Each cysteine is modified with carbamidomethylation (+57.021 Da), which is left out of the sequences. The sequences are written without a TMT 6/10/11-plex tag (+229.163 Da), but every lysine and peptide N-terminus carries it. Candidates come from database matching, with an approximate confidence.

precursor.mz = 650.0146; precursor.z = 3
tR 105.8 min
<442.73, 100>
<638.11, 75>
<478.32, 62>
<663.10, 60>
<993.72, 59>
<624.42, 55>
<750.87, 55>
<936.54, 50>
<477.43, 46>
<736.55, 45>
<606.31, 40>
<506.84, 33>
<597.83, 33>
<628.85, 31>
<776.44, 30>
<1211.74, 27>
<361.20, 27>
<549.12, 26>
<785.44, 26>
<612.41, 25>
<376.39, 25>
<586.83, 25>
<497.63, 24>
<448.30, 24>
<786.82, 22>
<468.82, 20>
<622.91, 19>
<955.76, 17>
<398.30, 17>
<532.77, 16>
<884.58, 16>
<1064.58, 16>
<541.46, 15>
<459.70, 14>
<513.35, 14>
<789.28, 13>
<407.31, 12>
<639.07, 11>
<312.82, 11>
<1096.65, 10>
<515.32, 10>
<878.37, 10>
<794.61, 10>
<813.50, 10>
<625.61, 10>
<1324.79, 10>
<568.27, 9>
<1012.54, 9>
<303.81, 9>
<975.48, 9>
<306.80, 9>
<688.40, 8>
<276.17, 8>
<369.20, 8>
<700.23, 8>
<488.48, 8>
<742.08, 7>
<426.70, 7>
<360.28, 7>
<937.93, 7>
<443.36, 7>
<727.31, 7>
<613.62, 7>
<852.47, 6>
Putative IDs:
1. AVIVSNAAGCLNTSWR, 99%
Chemical formula: C81[13C]4H139N24[15N]O25S
Calculated mass: 1947.0199 Da
Precursor mass error: +1.1 ppm
Explained intensity: 46%
Cleavages seen: 11 of 15
Observed mass: 1947.022 Da
Order not fixed by the main ion series: A1-I3, S5-N6, W15-R16
Interpreted peaks: [(478.32, "b8 2+"), (663.10, "y5"), (993.72, "y8"), (750.87, "b13 2+"), (936.54, "y7"), (506.84, "b9 2+"), (776.44, "y6"), (361.20, "y2"), (549.12, "y4"), (785.44, "b14-H2O 2+ or a6"), (612.41, "b4"), (586.83, "b10 2+"), (448.30, "y3"), (468.82, "y7 2+"), (955.76, "b8"), (532.77, "y9 2+"), (884.58, "b7"), (1064.58, "y9"), (513.35, "b3"), (794.61, "b14 2+"), (813.50, "b6"), (568.27, "y10 2+"), (1012.54, "b9"), (700.23, "b12 2+"), (488.48, "y8-H2O 2+"), (742.08, "b13-H2O 2+")]

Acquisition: The sample comes from Paratrimastix pyriformis. Sample conditions: material: cells; tmt channels: differential centrifugation subcellular fractions (LOPIT). Protease for the digest: trypsin. MS/MS on Orbitrap Fusion, fragmentation by CID. Fragment masses are of low resolution, good to about 0.5 m/z.